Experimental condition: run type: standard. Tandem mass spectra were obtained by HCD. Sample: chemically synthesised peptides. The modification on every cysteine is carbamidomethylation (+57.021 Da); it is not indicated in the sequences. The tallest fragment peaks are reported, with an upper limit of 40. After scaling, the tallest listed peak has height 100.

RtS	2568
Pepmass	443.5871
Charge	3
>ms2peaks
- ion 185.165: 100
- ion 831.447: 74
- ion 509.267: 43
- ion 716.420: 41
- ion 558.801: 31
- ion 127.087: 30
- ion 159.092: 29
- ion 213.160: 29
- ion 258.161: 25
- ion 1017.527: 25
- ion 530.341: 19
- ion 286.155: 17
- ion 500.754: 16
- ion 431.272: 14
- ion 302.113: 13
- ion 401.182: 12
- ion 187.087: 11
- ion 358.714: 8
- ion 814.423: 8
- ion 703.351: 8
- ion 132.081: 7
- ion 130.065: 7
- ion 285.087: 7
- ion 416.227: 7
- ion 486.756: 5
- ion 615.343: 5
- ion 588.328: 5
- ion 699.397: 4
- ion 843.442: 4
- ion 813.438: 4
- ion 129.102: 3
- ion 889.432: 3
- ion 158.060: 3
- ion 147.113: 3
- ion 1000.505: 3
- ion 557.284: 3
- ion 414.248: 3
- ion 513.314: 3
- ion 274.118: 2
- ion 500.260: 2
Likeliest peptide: VIVWDWVRQK, very high
Mods: none; Chemical formula: C64H97N17O14; Calculated mass: 1327.7401 Da; Precursor mass error: -0.5 ppm; Matched intensity: 86%; Measured neutral mass: 1327.739 Da; Residues whose order the peaks leave open: R8-Q9
Fragment ions: 185.165 = a2 | 831.447 = y6 | 509.267 = y7++ | 716.420 = y5 | 558.801 = y8++ | 159.092 = imm. W | 213.160 = b2 | 258.161 = internal-VW-CO | 1017.527 = y7 | 530.341 = y4 | 286.155 = internal-VW | 500.754 = y7-NH3++ | 431.272 = y3 | 302.113 = internal-WD | 401.182 = internal-VWD | 358.714 = y5++ | 814.423 = y6-NH3 | 416.227 = y6++ | 615.343 = y9++ | 699.397 = y5-NH3 | 813.438 = y6-H2O | 129.102 = y1-H2O | 147.113 = y1 | 1000.505 = y7-NH3 | 557.284 = internal-DWVR | 414.248 = y3-NH3 | 513.314 = y4-NH3 | 274.118 = internal-WD-CO | 500.260 = y7-H2O++